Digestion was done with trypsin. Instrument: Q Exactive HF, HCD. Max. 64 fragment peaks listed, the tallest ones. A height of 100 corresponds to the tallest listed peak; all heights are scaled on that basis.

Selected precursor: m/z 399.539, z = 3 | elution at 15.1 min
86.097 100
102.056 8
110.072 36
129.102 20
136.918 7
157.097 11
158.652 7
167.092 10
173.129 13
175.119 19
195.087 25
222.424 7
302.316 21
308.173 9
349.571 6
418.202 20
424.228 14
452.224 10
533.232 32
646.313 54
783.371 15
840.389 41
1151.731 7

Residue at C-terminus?
R, arginine.

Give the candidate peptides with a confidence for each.
VGSIGHIDNER
Conf.: almost certain

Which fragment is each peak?
175.12 y(1), 418.20 y(3), 533.23 y(4), 646.31 y(5), 783.37 y(6), 840.39 y(7), 157.10 b(2), 129.10 a(2), 167.09 int GH-CO, 195.09 int GH, 308.17 int IGH, 86.10 Imm-L/I, 102.06 Imm-E, 110.07 Imm-H

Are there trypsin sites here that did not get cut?
There are none.

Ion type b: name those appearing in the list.
b2.